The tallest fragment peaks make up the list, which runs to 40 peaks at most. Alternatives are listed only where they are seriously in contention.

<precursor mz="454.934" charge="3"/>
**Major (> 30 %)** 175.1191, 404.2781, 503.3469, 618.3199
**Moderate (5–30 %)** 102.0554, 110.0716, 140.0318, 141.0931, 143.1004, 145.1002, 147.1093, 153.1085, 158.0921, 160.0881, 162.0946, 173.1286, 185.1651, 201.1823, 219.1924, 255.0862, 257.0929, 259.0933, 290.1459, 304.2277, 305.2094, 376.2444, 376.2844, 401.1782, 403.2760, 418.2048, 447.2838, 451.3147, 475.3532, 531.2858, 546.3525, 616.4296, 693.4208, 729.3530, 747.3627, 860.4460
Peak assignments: b1 (404.2781), b2 (503.3469), y1 (175.1191), y5 (618.3199), y6 (747.3627), y3 (418.2048), a1 (376.2844), imm. E (102.0554), y6-H2O (729.3530), y3-NH3 (401.1782), y7 (860.4460), y4 (531.2858), a2 (475.3532), b3 (616.4296), y1-NH3 (158.0921), y2 (290.1459)
Likeliest peptide: [iTRAQ8plex]-VVIESLQDR
P(correct): 0.99
Modifications: an iTRAQ 8-plex tag on the N-terminus
Molecular formula: C52[13C]7H103N16[15N]O19
Theoretical neutral mass: 1361.7821 Da
Matched intensity: 58%
Bond coverage: 8 of 8
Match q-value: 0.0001
From protein: Collagen alpha-1(XIV) chain (COL14A1, Q05707)
Protein positions: 950-958
Organism: Homo sapiens
Measured neutral mass: 1361.780 Da
Residues the ladder does not order: none

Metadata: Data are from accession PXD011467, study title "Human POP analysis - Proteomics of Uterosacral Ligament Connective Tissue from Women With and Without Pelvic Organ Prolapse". Organism(s): Homo sapiens. Experimental condition: material: uterosacral ligament connective tissue. Cleaved with trypsin. Instrument used: Q Exactive.